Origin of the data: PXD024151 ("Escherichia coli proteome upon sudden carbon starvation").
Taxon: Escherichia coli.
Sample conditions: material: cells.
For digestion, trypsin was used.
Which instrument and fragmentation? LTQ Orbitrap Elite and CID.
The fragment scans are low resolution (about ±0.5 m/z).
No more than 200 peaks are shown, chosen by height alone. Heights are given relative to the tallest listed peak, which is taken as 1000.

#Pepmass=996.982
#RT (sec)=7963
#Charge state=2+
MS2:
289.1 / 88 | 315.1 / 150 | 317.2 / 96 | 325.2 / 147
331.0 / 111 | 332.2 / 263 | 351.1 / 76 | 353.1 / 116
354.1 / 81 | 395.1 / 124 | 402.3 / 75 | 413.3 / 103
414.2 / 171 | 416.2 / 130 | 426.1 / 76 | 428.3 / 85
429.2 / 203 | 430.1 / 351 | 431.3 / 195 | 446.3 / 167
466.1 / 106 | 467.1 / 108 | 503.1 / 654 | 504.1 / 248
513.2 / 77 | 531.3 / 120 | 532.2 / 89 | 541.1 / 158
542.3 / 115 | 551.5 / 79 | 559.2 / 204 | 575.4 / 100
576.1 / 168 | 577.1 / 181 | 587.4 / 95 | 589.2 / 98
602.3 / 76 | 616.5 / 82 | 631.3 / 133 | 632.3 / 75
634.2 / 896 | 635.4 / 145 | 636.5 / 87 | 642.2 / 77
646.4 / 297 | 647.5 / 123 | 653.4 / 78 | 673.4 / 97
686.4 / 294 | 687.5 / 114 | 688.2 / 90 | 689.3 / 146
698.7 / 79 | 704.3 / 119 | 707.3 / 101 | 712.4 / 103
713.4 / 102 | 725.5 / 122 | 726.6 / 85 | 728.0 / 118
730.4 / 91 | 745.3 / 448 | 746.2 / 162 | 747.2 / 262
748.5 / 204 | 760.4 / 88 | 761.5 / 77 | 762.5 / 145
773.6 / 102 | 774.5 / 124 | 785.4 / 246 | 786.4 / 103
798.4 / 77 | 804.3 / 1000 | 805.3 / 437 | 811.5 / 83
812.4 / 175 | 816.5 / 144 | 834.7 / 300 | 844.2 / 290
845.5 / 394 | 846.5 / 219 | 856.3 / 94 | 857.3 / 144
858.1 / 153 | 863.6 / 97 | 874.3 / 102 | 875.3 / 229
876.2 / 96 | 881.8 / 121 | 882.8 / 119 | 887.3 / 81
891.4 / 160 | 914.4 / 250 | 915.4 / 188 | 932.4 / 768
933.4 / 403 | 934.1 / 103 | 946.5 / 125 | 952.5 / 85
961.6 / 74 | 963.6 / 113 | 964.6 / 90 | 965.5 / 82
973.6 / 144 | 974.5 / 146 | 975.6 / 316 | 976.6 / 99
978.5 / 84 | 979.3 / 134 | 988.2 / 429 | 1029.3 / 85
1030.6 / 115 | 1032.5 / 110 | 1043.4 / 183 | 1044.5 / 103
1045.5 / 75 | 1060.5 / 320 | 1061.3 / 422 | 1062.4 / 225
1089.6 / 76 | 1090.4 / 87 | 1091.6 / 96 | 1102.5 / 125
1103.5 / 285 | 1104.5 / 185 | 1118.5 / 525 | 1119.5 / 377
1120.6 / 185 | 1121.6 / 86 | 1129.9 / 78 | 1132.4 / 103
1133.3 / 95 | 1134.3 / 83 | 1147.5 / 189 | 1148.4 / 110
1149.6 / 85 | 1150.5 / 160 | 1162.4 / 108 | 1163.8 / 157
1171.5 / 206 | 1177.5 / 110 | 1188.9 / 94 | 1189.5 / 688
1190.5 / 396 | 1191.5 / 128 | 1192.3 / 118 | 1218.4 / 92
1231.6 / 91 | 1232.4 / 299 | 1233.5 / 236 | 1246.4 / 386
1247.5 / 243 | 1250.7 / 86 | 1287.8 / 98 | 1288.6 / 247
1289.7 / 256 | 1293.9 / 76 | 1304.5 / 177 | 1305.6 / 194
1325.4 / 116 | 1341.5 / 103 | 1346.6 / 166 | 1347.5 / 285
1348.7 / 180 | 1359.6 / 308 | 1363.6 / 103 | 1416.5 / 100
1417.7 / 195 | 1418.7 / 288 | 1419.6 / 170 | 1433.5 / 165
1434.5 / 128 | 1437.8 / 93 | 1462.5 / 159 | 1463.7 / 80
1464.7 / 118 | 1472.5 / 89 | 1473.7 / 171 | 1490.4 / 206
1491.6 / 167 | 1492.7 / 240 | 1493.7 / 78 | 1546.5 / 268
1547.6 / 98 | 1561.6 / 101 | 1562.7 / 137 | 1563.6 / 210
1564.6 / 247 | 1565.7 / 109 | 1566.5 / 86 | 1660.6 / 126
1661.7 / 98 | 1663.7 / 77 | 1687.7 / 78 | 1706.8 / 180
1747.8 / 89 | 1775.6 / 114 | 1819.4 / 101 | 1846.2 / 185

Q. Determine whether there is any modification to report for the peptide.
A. No modifications to list.

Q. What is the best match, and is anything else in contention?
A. {"DSQVTDTQWQGLMSQLR": "confident, 99%"}

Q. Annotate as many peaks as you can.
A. [(331.0, "b3"), (402.3, "a4"), (416.2, "y3"), (430.1, "b4"), (503.1, "y4"), (504.1, "y4 iso1"), (513.2, "b5-H2O"), (634.2, "y5"), (635.4, "y5 iso1"), (747.2, "b7 or y6"), (804.3, "y7"), (805.3, "y7 iso1"), (857.3, "b8-H2O"), (875.3, "b8"), (876.2, "b8 iso1"), (914.4, "y8-H2O"), (932.4, "y8"), (933.4, "y8 iso1"), (988.2, "parent-H2O²⁺"), (1043.4, "b9-H2O"), (1044.5, "b9-H2O iso1"), (1061.3, "b9"), (1062.4, "b9 iso1"), (1118.5, "y9"), (1119.5, "y9 iso1"), (1189.5, "b10"), (1190.5, "b10 iso1"), (1246.4, "b11 or y10"), (1341.5, "b12-H2O"), (1347.5, "y11"), (1359.6, "b12"), (1462.5, "y12"), (1463.7, "y12 iso1"), (1472.5, "b13-H2O"), (1563.6, "y13"), (1564.6, "y13 iso1"), (1687.7, "b15-H2O")]